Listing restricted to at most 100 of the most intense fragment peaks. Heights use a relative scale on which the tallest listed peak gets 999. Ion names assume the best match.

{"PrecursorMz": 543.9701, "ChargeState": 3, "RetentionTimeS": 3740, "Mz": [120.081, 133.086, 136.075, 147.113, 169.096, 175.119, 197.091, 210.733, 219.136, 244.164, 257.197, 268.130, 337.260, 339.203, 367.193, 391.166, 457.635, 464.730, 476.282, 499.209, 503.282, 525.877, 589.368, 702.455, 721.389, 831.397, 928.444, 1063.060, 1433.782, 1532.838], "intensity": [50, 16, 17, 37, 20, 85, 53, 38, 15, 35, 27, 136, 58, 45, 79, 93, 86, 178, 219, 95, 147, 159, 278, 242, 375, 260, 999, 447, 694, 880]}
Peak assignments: 175.12 -> y1 +R; 476.28 -> y4 +TSI; 589.37 -> y5 +L; 702.46 -> y6 +I; 1433.78 -> y12; 1532.84 -> y13 +V; 928.44 -> b8; 464.73 -> b8++; 120.08 -> imm F
Sequences that fit:
  PVERPFSDILTSIR, probable, 90%
Modifications: none | Chemical formula: C73H120N20O22 | Theoretical neutral mass: 1628.8886 Da | Error: -0.1 ppm | Matched intensity: 62% | Taxon: Chlamydomonas reinhardtii | Measured neutral mass: 1628.888 Da

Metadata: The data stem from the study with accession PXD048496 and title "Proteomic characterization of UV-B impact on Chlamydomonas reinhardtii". The material is from Chlamydomonas reinhardtii. The study examines how UV-B exposure changes the proteome of the green alga Chlamydomonas reinhardtii, with attention to photoprotection and light-harvesting complex proteins. Cells were exposed to UV-B or kept under a UV-B-blocking filter, both under dim white light, for 16 h, in three biological replicates each. The proteins underwent trypsin digestion. The mass spectrometer used for acquisition was Q Exactive HF.